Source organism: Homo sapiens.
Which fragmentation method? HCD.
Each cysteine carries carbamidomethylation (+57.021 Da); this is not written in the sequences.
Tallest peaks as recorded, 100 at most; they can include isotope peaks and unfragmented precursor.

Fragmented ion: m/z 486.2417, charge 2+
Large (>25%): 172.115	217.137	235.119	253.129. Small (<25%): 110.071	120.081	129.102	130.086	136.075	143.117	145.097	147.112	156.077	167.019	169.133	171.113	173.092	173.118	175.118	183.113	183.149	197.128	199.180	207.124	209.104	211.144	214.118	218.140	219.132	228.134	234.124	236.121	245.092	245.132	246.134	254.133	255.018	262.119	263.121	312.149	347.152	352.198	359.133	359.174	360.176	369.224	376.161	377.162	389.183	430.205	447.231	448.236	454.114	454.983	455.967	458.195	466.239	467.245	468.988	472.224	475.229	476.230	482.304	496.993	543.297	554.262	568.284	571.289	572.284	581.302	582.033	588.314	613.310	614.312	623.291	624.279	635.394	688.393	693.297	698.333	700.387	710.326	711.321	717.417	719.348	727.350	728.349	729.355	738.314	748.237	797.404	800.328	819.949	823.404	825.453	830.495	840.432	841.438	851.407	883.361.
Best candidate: MLNFNVPH (prob. 0.99)
Formula: C44H66N12O11S | Precursor mass error: -0.6 ppm | Intensity explained: 77% | Cleavages seen: 7 of 7 | Taxon: Homo sapiens | Order not fixed by the main ion series: none
Peak labels:
  156.077 y1
  253.129 y2
  352.198 y3
  466.239 y4
  613.310 y5
  727.350 y6
  840.432 y7
  245.132 b2
  359.174 b3
  719.348 b6
  235.119 y2-H2O
  710.326 y6-NH3
  823.404 y7-NH3
  217.137 a2
  169.133 VP-CO internal
  197.128 VP internal
  214.118 NV internal
  228.134 LN internal
  234.124 NF-CO internal
  262.119 NF internal
  376.161 NFN internal
  475.229 NFNV internal
  110.071 imm. H
  120.081 imm. F
  218.140 a2 iso1
  236.121 y2-H2O iso1
  246.134 b2 iso1
  254.133 y2 iso1
  263.121 NF internal iso1
  360.176 b3 iso1
  377.162 NFN internal iso1
  467.245 y4 iso1
  476.230 NFNV internal iso1
  614.312 y5 iso1
  728.349 y6 iso1
  729.355 y6 iso2
  841.438 y7 iso1